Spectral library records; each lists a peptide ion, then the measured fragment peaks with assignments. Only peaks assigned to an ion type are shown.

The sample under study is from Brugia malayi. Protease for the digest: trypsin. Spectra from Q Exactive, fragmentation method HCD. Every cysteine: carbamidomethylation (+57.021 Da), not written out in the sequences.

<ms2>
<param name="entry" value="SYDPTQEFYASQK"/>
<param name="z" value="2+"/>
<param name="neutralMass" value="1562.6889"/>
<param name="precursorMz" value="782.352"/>
<peak_list>
<Peak mz="101.071" y="12" annotation="Q immonium"/>
<Peak mz="120.081" y="16" annotation="F immonium"/>
<Peak mz="129.102" y="13" annotation="y1-H2O"/>
<Peak mz="130.086" y="8" annotation="y1-NH3"/>
<Peak mz="136.076" y="57" annotation="Y immonium"/>
<Peak mz="147.113" y="11" annotation="y1"/>
<Peak mz="171.113" y="13" annotation="internal PT-CO"/>
<Peak mz="181.097" y="6" annotation="internal PT-H2O"/>
<Peak mz="185.092" y="8" annotation="internal DP-CO"/>
<Peak mz="199.108" y="7" annotation="internal PT"/>
<Peak mz="207.113" y="3" annotation="internal YA-CO"/>
<Peak mz="212.103" y="5" annotation="internal TQ-H2O"/>
<Peak mz="213.087" y="6" annotation="internal DP"/>
<Peak mz="216.098" y="6" annotation="internal SQ"/>
<Peak mz="223.108" y="100" annotation="a2"/>
<Peak mz="230.113" y="10" annotation="internal TQ"/>
<Peak mz="235.108" y="4" annotation="internal YA"/>
<Peak mz="240.098" y="7" annotation="internal QE-H2O"/>
<Peak mz="249.123" y="3" annotation="internal EF-CO"/>
<Peak mz="251.102" y="18" annotation="b2"/>
<Peak mz="257.160" y="6" annotation="y2-H2O"/>
<Peak mz="258.108" y="7" annotation="internal QE"/>
<Peak mz="258.145" y="10" annotation="y2-NH3"/>
<Peak mz="275.171" y="4" annotation="y2"/>
<Peak mz="277.118" y="4" annotation="internal EF"/>
<Peak mz="279.097" y="10" annotation="internal YD"/>
<Peak mz="283.144" y="8" annotation="internal FY-CO"/>
<Peak mz="296.124" y="4" annotation="internal DPT-H2O"/>
<Peak mz="309.155" y="10" annotation="internal PTQ-H2O"/>
<Peak mz="311.138" y="5" annotation="internal FY"/>
<Peak mz="314.134" y="4" annotation="internal DPT"/>
<Peak mz="327.166" y="9" annotation="internal PTQ"/>
<Peak mz="359.155" y="4" annotation="internal TQE"/>
<Peak mz="362.203" y="15" annotation="y3"/>
<Peak mz="366.129" y="15" annotation="b3"/>
<Peak mz="405.176" y="4" annotation="internal QEF"/>
<Peak mz="415.229" y="3" annotation="y4-H2O"/>
<Peak mz="433.240" y="13" annotation="y4"/>
<Peak mz="456.208" y="5" annotation="internal PTQE"/>
<Peak mz="591.282" y="3" annotation="y10-NH3++"/>
<Peak mz="596.303" y="12" annotation="y5"/>
<Peak mz="599.790" y="25" annotation="y10++"/>
<Peak mz="657.303" y="10" annotation="y11++"/>
<Peak mz="743.372" y="11" annotation="y6"/>
<Peak mz="872.415" y="11" annotation="y7"/>
<Peak mz="983.446" y="4" annotation="y8-NH3"/>
<Peak mz="1000.474" y="7" annotation="y8"/>
<Peak mz="1101.521" y="5" annotation="y9"/>
<Peak mz="1198.574" y="16" annotation="y10"/>
<Peak mz="1313.600" y="7" annotation="y11"/>
</peak_list>
</ms2>
Confidence in the match: 0.99

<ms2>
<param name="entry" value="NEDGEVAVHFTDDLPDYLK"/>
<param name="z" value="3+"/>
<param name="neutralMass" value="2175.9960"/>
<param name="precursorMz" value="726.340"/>
<peak_list>
<Peak mz="102.055" y="51" annotation="E immonium"/>
<Peak mz="110.071" y="100" annotation="H immonium"/>
<Peak mz="120.080" y="53" annotation="F immonium"/>
<Peak mz="129.102" y="34" annotation="y1-H2O"/>
<Peak mz="130.086" y="29" annotation="y1-NH3"/>
<Peak mz="136.075" y="80" annotation="Y immonium"/>
<Peak mz="143.117" y="12" annotation="internal VA-CO"/>
<Peak mz="147.112" y="27" annotation="y1"/>
<Peak mz="159.076" y="9" annotation="internal GE-CO"/>
<Peak mz="171.112" y="10" annotation="internal VA"/>
<Peak mz="173.055" y="7" annotation="internal DG"/>
<Peak mz="185.091" y="11" annotation="internal PD-CO"/>
<Peak mz="187.070" y="20" annotation="internal GE"/>
<Peak mz="199.071" y="25" annotation="internal TD-H2O"/>
<Peak mz="209.139" y="8" annotation="internal VH-CO"/>
<Peak mz="213.086" y="52" annotation="internal PD"/>
<Peak mz="216.097" y="40" annotation="a2"/>
<Peak mz="217.081" y="7" annotation="internal TD"/>
<Peak mz="226.081" y="27" annotation="b2-H2O"/>
<Peak mz="227.065" y="19" annotation="b2-NH3"/>
<Peak mz="237.134" y="9" annotation="internal VH"/>
<Peak mz="244.092" y="32" annotation="b2"/>
<Peak mz="257.138" y="17" annotation="internal HF-CO"/>
<Peak mz="260.196" y="14" annotation="y2"/>
<Peak mz="284.086" y="10" annotation="internal EDG-H2O"/>
<Peak mz="285.133" y="14" annotation="internal HF"/>
<Peak mz="302.097" y="15" annotation="internal EDG"/>
<Peak mz="308.170" y="9" annotation="internal AVH"/>
<Peak mz="332.107" y="9" annotation="internal TDD"/>
<Peak mz="376.149" y="26" annotation="internal PDY"/>
<Peak mz="423.258" y="12" annotation="y3"/>
<Peak mz="635.337" y="27" annotation="y5"/>
<Peak mz="720.664" y="8" annotation="precursor-NH3+++"/>
<Peak mz="748.419" y="15" annotation="y6"/>
<Peak mz="816.915" y="18" annotation="y14++"/>
<Peak mz="909.947" y="20" annotation="y16++"/>
<Peak mz="967.461" y="42" annotation="y17++"/>
<Peak mz="1079.519" y="12" annotation="y9"/>
<Peak mz="1226.580" y="14" annotation="y10"/>
<Peak mz="1363.639" y="9" annotation="y11"/>
<Peak mz="1364.643" y="11" annotation="y11 13C"/>
</peak_list>
</ms2>
Confidence in the match: 0.99

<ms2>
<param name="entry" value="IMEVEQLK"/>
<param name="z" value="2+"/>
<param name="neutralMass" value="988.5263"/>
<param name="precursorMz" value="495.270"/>
<peak_list>
<Peak mz="101.071" y="16" annotation="Q immonium"/>
<Peak mz="102.055" y="26" annotation="E immonium"/>
<Peak mz="104.053" y="27" annotation="M immonium"/>
<Peak mz="129.102" y="46" annotation="y1-H2O"/>
<Peak mz="130.086" y="27" annotation="y1-NH3"/>
<Peak mz="147.112" y="37" annotation="y1"/>
<Peak mz="217.136" y="100" annotation="a2"/>
<Peak mz="245.131" y="20" annotation="b2"/>
<Peak mz="260.196" y="19" annotation="y2"/>
<Peak mz="357.175" y="14" annotation="internal VEQ"/>
<Peak mz="360.157" y="9" annotation="internal MEV"/>
<Peak mz="370.243" y="10" annotation="y3-H2O"/>
<Peak mz="371.226" y="13" annotation="y3-NH3"/>
<Peak mz="388.254" y="10" annotation="y3"/>
<Peak mz="499.286" y="8" annotation="y4-H2O"/>
<Peak mz="517.296" y="21" annotation="y4"/>
<Peak mz="616.364" y="30" annotation="y5"/>
<Peak mz="727.396" y="17" annotation="y6-H2O"/>
<Peak mz="745.406" y="96" annotation="y6"/>
<Peak mz="876.446" y="49" annotation="y7"/>
</peak_list>
</ms2>
Confidence in the match: 0.99